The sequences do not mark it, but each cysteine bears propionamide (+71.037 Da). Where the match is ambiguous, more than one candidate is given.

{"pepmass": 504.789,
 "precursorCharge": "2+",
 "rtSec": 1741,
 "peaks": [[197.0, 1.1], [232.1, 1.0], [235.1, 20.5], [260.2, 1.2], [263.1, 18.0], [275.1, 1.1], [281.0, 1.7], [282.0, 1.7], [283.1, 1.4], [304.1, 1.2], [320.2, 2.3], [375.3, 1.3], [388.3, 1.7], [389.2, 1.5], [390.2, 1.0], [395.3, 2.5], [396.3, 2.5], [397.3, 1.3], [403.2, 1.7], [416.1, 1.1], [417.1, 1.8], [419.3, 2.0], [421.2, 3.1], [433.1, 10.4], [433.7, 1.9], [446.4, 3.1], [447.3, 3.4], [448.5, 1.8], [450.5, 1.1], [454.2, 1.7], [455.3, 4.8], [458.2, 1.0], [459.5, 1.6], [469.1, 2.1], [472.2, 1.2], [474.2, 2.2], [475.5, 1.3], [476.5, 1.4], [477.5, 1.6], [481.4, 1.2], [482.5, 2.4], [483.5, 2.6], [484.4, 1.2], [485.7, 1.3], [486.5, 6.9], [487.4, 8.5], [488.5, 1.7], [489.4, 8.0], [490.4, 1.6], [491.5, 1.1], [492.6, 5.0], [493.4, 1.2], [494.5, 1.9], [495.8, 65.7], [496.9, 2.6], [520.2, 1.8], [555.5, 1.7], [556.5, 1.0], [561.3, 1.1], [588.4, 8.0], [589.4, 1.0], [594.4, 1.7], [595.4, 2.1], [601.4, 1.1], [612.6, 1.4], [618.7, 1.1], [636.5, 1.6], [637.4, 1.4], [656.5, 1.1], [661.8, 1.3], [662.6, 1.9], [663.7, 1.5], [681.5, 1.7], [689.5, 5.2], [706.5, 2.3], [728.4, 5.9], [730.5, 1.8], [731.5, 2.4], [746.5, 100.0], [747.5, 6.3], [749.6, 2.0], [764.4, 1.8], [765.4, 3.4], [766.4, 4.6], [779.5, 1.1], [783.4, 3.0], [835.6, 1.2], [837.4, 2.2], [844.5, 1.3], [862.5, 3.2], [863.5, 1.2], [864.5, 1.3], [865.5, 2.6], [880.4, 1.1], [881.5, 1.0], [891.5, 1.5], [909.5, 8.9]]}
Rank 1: VYGTVTLGAK (firm, 99%)
Mods: none
Chemical formula: C46H77N11O14
Matched intensity: 63%
Bond coverage: 6 of 9
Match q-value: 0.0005
Measured neutral mass: 1007.563 Da
Residues the ladder does not order: T6-A9
Ions assigned: a2 235.1, b2 263.1, b3 320.2, b4 421.2, y9 2+ 455.3, y5 489.4, y5 isotope 490.4, p-H2O 2+ 495.8, y6 588.4, y6 isotope 589.4, y7 689.5, a7 706.5, y8-H2O 728.4, y8 746.5, y8 isotope 747.5, b9 862.5, b9 isotope 863.5, y9 909.5

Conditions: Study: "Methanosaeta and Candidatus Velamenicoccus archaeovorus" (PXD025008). The sample: run type: fraction series; organism: Methanosaeta and Candidatus Velamenicoccus archaeovorus (enrichment culture); material: cells; medium: methanogenic medium with limonene as carbon source; extract: 10 000 S pellet (10kS cells); fraction: gel slice 10. The protease used was trypsin. Peptides were fragmented with CID and the spectra were recorded on LTQ Orbitrap Velos. Fragments were measured at unit resolution, so match them within 0.5 m/z.